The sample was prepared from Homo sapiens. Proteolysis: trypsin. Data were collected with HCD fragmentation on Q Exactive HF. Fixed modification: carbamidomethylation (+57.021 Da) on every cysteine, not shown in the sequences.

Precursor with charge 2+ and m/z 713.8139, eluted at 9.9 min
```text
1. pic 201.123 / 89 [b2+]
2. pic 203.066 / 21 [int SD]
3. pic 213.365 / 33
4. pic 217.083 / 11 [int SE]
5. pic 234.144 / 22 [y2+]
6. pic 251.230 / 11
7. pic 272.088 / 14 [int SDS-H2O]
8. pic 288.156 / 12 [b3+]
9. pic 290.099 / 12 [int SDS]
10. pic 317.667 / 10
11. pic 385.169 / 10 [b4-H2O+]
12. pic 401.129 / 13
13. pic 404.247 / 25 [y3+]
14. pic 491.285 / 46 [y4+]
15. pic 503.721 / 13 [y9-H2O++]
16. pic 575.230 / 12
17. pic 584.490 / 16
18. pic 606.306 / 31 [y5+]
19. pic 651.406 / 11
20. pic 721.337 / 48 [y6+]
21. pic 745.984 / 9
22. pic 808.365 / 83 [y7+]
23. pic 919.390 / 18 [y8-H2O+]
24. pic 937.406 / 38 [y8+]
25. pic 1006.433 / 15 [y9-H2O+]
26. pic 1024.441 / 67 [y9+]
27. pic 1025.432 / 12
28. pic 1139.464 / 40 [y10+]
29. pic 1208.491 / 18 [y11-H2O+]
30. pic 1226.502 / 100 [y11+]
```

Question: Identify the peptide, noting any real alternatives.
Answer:
* SLSDSESDDSK[Acetyl]SK (confidence 98%)

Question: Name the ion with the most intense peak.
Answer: The peak at m/z 1226.502 comes from y11+, that is, the last 11 residues (SDSESDDSKSK), charge 1+.